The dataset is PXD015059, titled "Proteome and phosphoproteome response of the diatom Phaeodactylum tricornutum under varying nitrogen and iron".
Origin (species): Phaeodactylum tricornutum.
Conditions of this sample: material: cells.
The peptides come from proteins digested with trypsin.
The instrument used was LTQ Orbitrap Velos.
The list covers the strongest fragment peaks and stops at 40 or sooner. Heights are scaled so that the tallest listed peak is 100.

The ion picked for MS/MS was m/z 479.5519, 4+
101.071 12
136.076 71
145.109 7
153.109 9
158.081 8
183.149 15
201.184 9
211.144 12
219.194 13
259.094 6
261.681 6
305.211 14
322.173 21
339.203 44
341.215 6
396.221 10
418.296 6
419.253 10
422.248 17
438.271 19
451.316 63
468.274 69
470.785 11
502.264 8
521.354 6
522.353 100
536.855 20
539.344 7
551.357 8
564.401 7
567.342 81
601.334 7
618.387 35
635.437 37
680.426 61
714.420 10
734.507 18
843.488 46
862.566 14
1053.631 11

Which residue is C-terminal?
Lysine, written K.

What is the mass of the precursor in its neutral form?
1914.178 Da. Working: subtract the proton mass 1.00728 from the m/z, then multiply by 4.

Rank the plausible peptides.
(+304.21)-YVIYPIQVLAK(+304.21), 0.99

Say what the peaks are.
451.32 -> y1; 522.35 -> y2; 261.68 -> y2(2+); 635.44 -> y3; 734.51 -> y4; 862.57 -> y5; 536.86 -> y7(2+); 618.39 -> y8(2+); 468.27 -> b1; 567.34 -> b2; 680.43 -> b3; 843.49 -> b4; 1053.63 -> b6; 539.34 -> a2; 183.15 -> int(PI-28); 211.14 -> int(PI); 339.20 -> int(PIQ); 341.22 -> int(IQV); 438.27 -> int(PIQV); 502.26 -> int(YPIQ); 551.36 -> int(PIQVL); 101.07 -> immonium Q; 136.08 -> immonium Y; 305.21 -> tag ion

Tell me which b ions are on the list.
b1, b2, b3, b4 and b6.